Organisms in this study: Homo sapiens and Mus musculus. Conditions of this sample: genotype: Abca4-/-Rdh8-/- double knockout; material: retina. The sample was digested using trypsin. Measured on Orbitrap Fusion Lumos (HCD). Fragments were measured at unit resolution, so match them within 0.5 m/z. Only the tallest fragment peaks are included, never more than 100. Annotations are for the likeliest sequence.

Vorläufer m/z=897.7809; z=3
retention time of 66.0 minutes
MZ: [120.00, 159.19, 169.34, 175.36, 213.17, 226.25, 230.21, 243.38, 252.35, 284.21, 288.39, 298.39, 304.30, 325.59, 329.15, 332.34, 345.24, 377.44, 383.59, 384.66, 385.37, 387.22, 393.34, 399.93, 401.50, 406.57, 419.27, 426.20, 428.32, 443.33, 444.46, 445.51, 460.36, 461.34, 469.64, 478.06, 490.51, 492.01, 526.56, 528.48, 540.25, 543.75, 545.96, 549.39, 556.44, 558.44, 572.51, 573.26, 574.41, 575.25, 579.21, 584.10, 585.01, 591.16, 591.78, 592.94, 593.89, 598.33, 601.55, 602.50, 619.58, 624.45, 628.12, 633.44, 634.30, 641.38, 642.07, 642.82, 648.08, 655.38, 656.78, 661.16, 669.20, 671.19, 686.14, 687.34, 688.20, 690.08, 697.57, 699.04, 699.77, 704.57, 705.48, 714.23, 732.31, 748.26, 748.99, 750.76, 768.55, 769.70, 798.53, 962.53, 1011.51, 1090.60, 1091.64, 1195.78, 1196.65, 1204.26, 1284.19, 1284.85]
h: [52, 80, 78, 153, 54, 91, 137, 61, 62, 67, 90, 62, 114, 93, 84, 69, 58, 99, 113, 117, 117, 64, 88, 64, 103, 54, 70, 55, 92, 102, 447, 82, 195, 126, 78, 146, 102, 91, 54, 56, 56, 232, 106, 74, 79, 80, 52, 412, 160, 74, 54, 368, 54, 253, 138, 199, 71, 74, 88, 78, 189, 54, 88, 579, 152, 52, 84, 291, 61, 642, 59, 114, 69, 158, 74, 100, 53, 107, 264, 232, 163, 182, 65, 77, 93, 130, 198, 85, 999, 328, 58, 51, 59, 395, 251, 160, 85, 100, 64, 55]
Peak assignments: 768.55 -> y7, 633.44 -> b12-H2O++, 444.46 -> y4, 769.70 -> y7 isotope, 697.57 -> b6, 699.04 -> b13++, 592.94 -> b11++, 704.57 -> y13++, 1195.78 -> y11, 175.36 -> y1, 690.08 -> b13-H2O++, 1196.65 -> y11 isotope, 445.51 -> y4 isotope, 648.08 -> y12++, 526.56 -> y5-NH3
Candidate: DRPQEADGIDSVIVVDNVPQVGPDR via the M+1 peak 15%; DRPQ(+0.98)EADGIDSVIVVDNVPQVGPDR 15%; DRPQEADGIDSVIVVDN(+0.98)VPQVGPDR 5%; none of these 65%
Neutral mass: 2690.321 Da (M+1 peak)